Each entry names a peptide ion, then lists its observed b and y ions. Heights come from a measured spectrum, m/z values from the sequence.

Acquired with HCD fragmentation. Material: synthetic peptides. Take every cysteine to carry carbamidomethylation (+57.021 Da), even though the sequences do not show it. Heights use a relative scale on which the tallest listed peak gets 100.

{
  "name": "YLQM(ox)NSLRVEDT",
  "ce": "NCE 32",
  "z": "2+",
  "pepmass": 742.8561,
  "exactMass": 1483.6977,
  "mass_to_charge": [120.066, 235.092, 277.155, 405.213, 511.758, 604.782, 619.305, 732.389, 819.421, 933.464, 1022.509, 1080.499, 1208.558],
  "rel": [34, 22, 49, 34, 14, 14, 38, 40, 54, 100, 16, 86, 41],
  "label": ["y_1", "y_2", "b_2", "b_3", "b_8++", "y_10++", "y_5", "y_6", "y_7", "y_8", "b_8", "y_9", "y_10"]
}

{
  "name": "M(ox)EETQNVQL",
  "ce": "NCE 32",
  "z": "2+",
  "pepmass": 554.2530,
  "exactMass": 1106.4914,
  "mass_to_charge": [132.102, 260.160, 277.085, 406.128, 507.176, 635.234, 749.277, 848.345],
  "rel": [19, 42, 36, 43, 35, 48, 100, 31],
  "label": ["y_1", "y_2", "b_2", "b_3", "b_4", "b_5", "b_6", "b_7"]
}

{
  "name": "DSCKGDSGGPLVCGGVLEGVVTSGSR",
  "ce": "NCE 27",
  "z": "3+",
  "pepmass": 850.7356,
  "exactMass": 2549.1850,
  "mass_to_charge": [175.119, 203.066, 262.151, 319.172, 363.097, 406.204, 432.661, 481.188, 491.192, 502.772, 507.252, 537.730, 548.213, 587.264, 606.321, 609.328, 663.240, 667.279, 689.343, 695.790, 705.389, 724.301, 738.877, 750.272, 762.410, 773.835, 807.294, 830.377, 843.946, 864.315, 891.453, 894.898, 900.967, 923.409, 944.483, 972.943, 1004.537, 1022.477, 1074.452, 1103.605, 1160.627, 1173.521, 1217.648, 1333.551, 1377.679, 1390.573, 1447.594, 1476.748, 1546.662],
  "rel": [3, 2, 3, 11, 2, 20, 2, 21, 3, 5, 39, 23, 4, 19, 53, 1, 8, 5, 9, 3, 15, 26, 3, 4, 100, 17, 3, 8, 4, 20, 73, 4, 2, 5, 2, 3, 76, 1, 27, 9, 9, 35, 27, 6, 34, 2, 6, 4, 6],
  "label": ["y_1", "b_2", "y_2", "y_3", "b_3", "y_4", "b_9++", "b_10++", "b_4", "y_10++", "y_5", "b_11++", "b_5", "b_12++", "y_6", "y_13++", "b_6", "b_13++", "y_14++", "b_14++", "y_7", "b_15++", "y_15++", "b_7", "y_8", "b_16++", "b_8", "b_17++", "y_17++", "b_9", "y_9", "b_18++", "y_19++", "b_19++", "y_20++", "b_20++", "y_10", "b_21++", "b_11", "y_11", "y_12", "b_12", "y_13", "b_13", "y_14", "b_14", "b_15", "y_15", "b_16"]
}

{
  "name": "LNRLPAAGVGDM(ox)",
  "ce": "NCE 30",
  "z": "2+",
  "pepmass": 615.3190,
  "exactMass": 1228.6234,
  "mass_to_charge": [166.053, 228.134, 281.080, 338.102, 384.235, 397.238, 437.170, 446.772, 475.283, 494.192, 497.319, 565.229, 665.409, 733.319, 736.446, 793.468, 892.536, 949.558, 1064.585],
  "rel": [100, 3, 37, 58, 11, 8, 12, 4, 4, 15, 16, 9, 24, 9, 35, 43, 76, 28, 32],
  "label": ["y_1", "b_2", "y_2", "y_3", "b_3", "b_8++", "y_4", "b_9++", "b_10++", "y_5", "b_4", "y_6", "b_6", "y_8", "b_7", "b_8", "b_9", "b_10", "b_11"]
}

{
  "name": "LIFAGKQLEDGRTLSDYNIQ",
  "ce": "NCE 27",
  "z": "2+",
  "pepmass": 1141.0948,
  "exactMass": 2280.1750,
  "mass_to_charge": [227.175, 260.160, 374.244, 445.281, 502.302, 537.267, 630.397, 758.456, 771.936, 815.452, 871.540, 872.965, 890.447, 918.958, 954.477, 1000.583, 1011.518, 1028.011, 1068.060, 1084.553, 1115.609, 1166.580, 1281.607, 1328.732, 1410.650, 1429.780, 1523.734, 1542.864, 1629.896, 1651.792, 1744.923, 1779.887, 1836.909, 1907.986],
  "rel": [26, 2, 24, 14, 8, 5, 12, 20, 3, 4, 11, 48, 8, 8, 32, 10, 100, 39, 88, 3, 36, 41, 14, 6, 19, 3, 19, 9, 3, 22, 10, 4, 7, 9],
  "label": ["b_2", "y_2", "b_3", "b_4", "b_5", "y_4", "b_6", "b_7", "b_14++", "b_15++", "b_8", "b_16++", "y_15++", "y_16++", "y_17++", "b_9", "b_18++", "y_18++", "b_19++", "y_19++", "b_10", "y_10", "y_11", "b_12", "y_12", "b_13", "y_13", "b_14", "b_15", "y_14", "b_16", "y_15", "y_16", "b_17"]
}

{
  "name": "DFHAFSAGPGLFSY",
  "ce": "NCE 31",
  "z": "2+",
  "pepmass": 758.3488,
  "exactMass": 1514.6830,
  "mass_to_charge": [182.081, 269.113, 400.162, 416.182, 417.182, 465.709, 471.199, 494.220, 550.762, 618.267, 624.296, 667.812, 683.340, 705.299, 740.361, 776.336, 811.398, 833.358, 898.430, 930.410, 987.432, 1100.516, 1247.584],
  "rel": [49, 100, 32, 20, 5, 6, 50, 43, 18, 40, 4, 3, 20, 22, 12, 23, 2, 56, 2, 3, 91, 63, 20],
  "label": ["y_1", "y_2", "b_3", "y_3", "b_8++", "b_9++", "b_4", "b_10++", "b_11++", "b_5", "b_12++", "b_13++", "y_6", "b_6", "y_7", "b_7", "y_8", "b_8", "y_9", "b_9", "b_10", "b_11", "b_12"]
}

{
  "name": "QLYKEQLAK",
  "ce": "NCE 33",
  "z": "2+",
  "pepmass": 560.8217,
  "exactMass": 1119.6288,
  "mass_to_charge": [147.113, 218.150, 242.150, 331.234, 331.679, 358.719, 405.213, 440.250, 459.293, 487.769, 496.792, 533.308, 588.335, 662.351, 716.430, 790.409, 879.493, 903.493, 974.531, 992.578],
  "rel": [65, 54, 23, 18, 1, 12, 9, 21, 22, 4, 11, 1, 57, 23, 53, 5, 100, 2, 4, 13],
  "label": ["y_1", "y_2", "b_2", "y_3", "b_5++", "y_6++", "b_3", "y_7++", "y_4", "b_8++", "y_8++", "b_4", "y_5", "b_5", "y_6", "b_6", "y_7", "b_7", "b_8", "y_8"]
}

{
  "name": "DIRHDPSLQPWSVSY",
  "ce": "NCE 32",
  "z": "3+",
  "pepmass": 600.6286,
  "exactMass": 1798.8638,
  "mass_to_charge": [182.081, 229.118, 269.113, 319.156, 367.683, 368.182, 385.219, 411.199, 467.741, 522.278, 531.770, 580.296, 637.305, 673.336, 716.852, 734.358, 738.346, 766.386, 809.902, 821.390, 934.474, 1062.533],
  "rel": [100, 6, 98, 5, 1, 2, 4, 11, 8, 7, 89, 20, 33, 14, 26, 2, 2, 4, 5, 4, 14, 70],
  "label": ["y_1", "b_2", "y_2", "b_5++", "b_6++", "y_3", "b_3", "b_7++", "b_8++", "b_4", "b_9++", "b_10++", "b_5", "b_11++", "b_12++", "b_6", "y_6", "b_13++", "b_14++", "b_7", "b_8", "b_9"]
}

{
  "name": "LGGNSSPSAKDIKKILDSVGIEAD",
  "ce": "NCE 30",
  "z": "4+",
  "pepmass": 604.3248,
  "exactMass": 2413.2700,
  "mass_to_charge": [134.045, 171.113, 205.082, 228.134, 334.124, 342.177, 429.209, 507.746, 516.241, 604.667, 637.690, 656.697, 692.383, 694.392, 737.406, 748.925, 862.981, 956.031, 984.542, 1014.485, 1041.084],
  "rel": [100, 36, 89, 9, 6, 8, 4, 3, 3, 9, 4, 42, 3, 21, 21, 5, 4, 12, 75, 5, 15],
  "label": ["y_1", "b_2", "y_2", "b_3", "y_3", "b_4", "b_5", "b_11++", "b_6", "b_18+++", "b_19+++", "b_20+++", "b_14++", "b_21+++", "b_22+++", "b_15++", "b_17++", "b_19++", "b_20++", "b_11", "b_21++"]
}

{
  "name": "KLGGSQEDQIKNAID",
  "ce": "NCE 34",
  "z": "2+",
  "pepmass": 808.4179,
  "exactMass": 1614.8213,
  "mass_to_charge": [242.186, 247.129, 299.208, 356.229, 408.198, 432.209, 443.261, 472.228, 560.304, 571.320, 592.817, 649.839, 673.388, 685.357, 700.362, 741.899, 801.446, 815.389, 916.473, 943.448, 1056.532, 1184.627, 1374.650],
  "rel": [42, 33, 12, 12, 12, 3, 12, 6, 48, 15, 6, 67, 6, 67, 27, 9, 3, 73, 6, 88, 100, 18, 3],
  "label": ["b_2", "y_2", "b_3", "b_4", "b_8++", "y_4", "b_5", "b_9++", "y_5", "b_6", "b_11++", "b_12++", "y_6", "b_13++", "b_7", "b_14++", "y_7", "b_8", "y_8", "b_9", "b_10", "b_11", "y_13"]
}

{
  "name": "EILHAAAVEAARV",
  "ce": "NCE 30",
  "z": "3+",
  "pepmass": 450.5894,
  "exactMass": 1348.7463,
  "mass_to_charge": [118.086, 208.634, 243.134, 274.187, 318.179, 345.224, 416.262, 493.277, 545.304, 564.314, 635.351, 644.373, 706.388, 715.410, 786.447, 805.457, 857.484],
  "rel": [10, 3, 2, 8, 4, 30, 75, 5, 100, 6, 18, 12, 39, 7, 3, 7, 6],
  "label": ["y_1", "y_4++", "b_2", "y_2", "b_6++", "y_3", "y_4", "b_4", "y_5", "b_5", "b_6", "y_6", "b_7", "y_7", "y_8", "b_8", "y_9"]
}

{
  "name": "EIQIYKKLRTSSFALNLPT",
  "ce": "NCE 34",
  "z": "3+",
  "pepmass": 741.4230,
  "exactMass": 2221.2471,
  "mass_to_charge": [217.118, 243.134, 330.202, 371.193, 484.277, 647.340, 724.417, 797.951, 833.470, 890.012, 947.033, 990.568, 1003.575, 1360.795],
  "rel": [100, 3, 3, 24, 5, 1, 2, 6, 18, 9, 24, 4, 5, 2],
  "label": ["y_2", "b_2", "y_3", "b_3", "b_4", "b_5", "y_13++", "b_13++", "b_14++", "b_15++", "b_16++", "y_17++", "b_17++", "b_11"]
}